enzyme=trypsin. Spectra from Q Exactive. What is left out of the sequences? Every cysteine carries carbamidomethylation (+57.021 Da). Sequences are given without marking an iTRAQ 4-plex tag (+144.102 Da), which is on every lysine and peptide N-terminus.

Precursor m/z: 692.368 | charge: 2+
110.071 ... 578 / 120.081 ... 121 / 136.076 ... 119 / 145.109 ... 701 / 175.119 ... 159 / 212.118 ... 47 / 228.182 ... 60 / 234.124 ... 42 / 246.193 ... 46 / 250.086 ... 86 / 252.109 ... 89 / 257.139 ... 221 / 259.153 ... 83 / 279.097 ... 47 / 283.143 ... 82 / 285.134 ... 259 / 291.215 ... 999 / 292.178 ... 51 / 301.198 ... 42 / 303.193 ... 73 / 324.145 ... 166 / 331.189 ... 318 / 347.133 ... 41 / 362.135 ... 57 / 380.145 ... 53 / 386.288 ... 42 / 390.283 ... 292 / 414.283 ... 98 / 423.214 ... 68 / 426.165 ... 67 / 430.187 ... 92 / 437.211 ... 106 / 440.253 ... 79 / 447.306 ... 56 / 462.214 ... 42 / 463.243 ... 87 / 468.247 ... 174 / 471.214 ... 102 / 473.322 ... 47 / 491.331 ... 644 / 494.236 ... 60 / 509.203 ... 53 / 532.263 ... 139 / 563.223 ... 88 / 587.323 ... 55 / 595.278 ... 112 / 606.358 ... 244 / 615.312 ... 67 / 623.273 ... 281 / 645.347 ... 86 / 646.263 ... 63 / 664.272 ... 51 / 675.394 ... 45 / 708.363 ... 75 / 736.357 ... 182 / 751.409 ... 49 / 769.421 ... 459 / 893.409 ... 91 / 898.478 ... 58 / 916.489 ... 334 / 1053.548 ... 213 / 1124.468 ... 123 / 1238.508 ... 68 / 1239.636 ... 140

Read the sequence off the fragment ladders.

Converting the precursor at m/z 692.368 (2+) to neutral mass gives 1382.721 Da.

y series, C-terminal end first, starting from the mass of water plus a proton (19.018):
y1 291.215: +272.197 = K(+144.10)
y2 390.283: +99.068 = V
y3 491.331: +101.048 = T
y4 606.358: +115.027 = D
y5 769.421: +163.063 = Y
y6 916.489: +147.068 = F
y7 1053.548: +137.059 = H
Mass difference, last y ion to MH+: 330.18 = W with the terminal +144.10

We read the b series from the N-terminus, starting from a proton (1.007):
b1 331.189: +330.182 = W with the terminal +144.10
b2 468.247: +137.058 = H
b3 615.312: +147.065 = F
b5 893.409: +278.097 = a gap, perhaps D + Y, or F + M
From the final b ion to the whole peptide (MH+ minus water): 472.31 = an unread stretch

It matches WHFYDTVK, which is 1382.723 Da by calculation.

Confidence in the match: 99%
Ion assignments:
- imm(H), 110.071
- imm(F), 120.081
- imm(Y), 136.076
- whole tag, 145.109
- HF-28 internal, 257.139
- YD internal, 279.097
- HF internal, 285.134
- y1, 291.215
- a1, 303.193
- b1, 331.189
- YDT-18 internal, 362.135
- YDT internal, 380.145
- y2, 390.283
- FYD internal, 426.165
- a2, 440.253
- b2, 468.247
- y3-18, 473.322
- y3, 491.331
- HFYD internal, 563.223
- a3, 587.323
- y4, 606.358
- b3, 615.312
- y5-18, 751.409
- y5, 769.421
- b5, 893.409
- y6-18, 898.478
- y6, 916.489
- y7, 1053.548